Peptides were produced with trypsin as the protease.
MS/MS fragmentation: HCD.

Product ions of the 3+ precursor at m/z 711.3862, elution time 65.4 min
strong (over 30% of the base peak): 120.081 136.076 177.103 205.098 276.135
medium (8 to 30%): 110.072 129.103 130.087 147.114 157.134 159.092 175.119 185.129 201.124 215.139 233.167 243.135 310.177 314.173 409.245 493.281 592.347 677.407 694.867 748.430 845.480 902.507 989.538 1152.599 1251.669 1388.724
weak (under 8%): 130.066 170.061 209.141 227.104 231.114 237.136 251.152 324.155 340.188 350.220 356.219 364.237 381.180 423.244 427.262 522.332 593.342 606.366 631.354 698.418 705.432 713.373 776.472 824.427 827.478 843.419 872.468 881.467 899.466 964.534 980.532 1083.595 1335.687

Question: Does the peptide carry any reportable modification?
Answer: Negative.

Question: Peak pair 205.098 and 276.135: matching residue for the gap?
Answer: The spacing of 71.037 matches alanine (A), whose residue mass is 71.037.

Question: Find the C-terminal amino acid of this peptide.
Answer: K, lysine.

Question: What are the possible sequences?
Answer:
1. GFAIEILHVYSGPPEIVYK (secure)

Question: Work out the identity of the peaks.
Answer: 110.072: immonium H, 120.081: immonium F, 129.103: y1-H2O, 130.087: y1-NH3, 136.076: immonium Y, 147.114: y1, 157.134: internal AI-CO, 177.103: a2, 185.129: internal AI, 205.098: b2, 209.141: internal HV-CO, 215.139: internal IE-CO, 227.104: internal PE, 237.136: internal HV, 243.135: internal IE, 251.152: internal LH, 276.135: b3, 310.177: y2, 314.173: internal AIE, 324.155: internal PPE, 340.188: internal PEI, 350.220: internal LHV, 356.219: internal IEI, 364.237: internal ILH, 381.180: internal GPPE, 409.245: y3, 423.244: y7++, 493.281: internal EILH, 522.332: y4, 631.354: b6, 694.867: y12++, 748.430: y6, 827.478: y7-H2O, 845.480: y7, 872.468: y15++, 902.507: y8, 964.534: y17++, 989.538: y9, 1152.599: y10, 1251.669: y11, 1388.724: y12

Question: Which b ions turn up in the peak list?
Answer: b2, b3 and b6.